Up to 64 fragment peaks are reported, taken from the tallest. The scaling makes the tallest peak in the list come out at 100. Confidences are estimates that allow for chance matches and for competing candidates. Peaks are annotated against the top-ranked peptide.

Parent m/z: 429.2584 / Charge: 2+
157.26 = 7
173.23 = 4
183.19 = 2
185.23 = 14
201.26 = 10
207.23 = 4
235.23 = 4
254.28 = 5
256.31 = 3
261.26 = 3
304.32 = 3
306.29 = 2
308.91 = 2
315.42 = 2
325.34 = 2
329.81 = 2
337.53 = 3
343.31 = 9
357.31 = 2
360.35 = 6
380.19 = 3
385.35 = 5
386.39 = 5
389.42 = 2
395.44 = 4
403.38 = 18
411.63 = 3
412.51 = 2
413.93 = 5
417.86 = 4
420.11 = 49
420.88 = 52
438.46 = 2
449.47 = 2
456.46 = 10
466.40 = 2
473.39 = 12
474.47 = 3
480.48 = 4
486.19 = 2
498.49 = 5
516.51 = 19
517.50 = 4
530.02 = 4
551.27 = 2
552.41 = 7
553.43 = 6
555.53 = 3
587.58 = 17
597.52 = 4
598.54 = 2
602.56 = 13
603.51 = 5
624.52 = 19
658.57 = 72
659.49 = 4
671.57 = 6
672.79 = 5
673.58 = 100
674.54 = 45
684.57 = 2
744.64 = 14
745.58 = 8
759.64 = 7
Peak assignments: 261.26 y2 +NK, 360.35 y3 +V, 473.39 y4 +I, 602.56 y5 +E, 673.58 y6 +A, 744.64 y7 +A, 185.23 b2 +LA, 256.31 b3 +A, 385.35 b4 +E, 498.49 b5 +I, 597.52 b6 +V, 343.31 y3-NH3, 456.46 y4-NH3, 480.48 b5-H2O, 157.26 a2, 420.11 precursor-H2O++, 474.47 y4 13C, 598.54 b6 13C, 603.51 y5 13C, 674.54 y6 13C, 745.58 y7 13C
Plausible peptides:
1) LAAEIVNK (almost certain, 99%)
Modifications: none | Monoisotopic mass: 856.5018 Da | Mass error: +0.5 ppm | Explained intensity: 49% | Bond coverage: 6 of 7 | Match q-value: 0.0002 | Neutral mass: 856.502 Da | Order taken from the database: N7-K8

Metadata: The sample was prepared from Selaginella moellendorffii. Recorded for this sample: run type: fraction series; material: green tissue; extract: native protein extract, size exclusion chromatography; fraction: SEC fraction 23. Proteolytic enzyme: trypsin. Mass spectrometer used: Orbitrap Fusion Lumos. Fragments were measured at unit resolution, so match them within 0.5 m/z.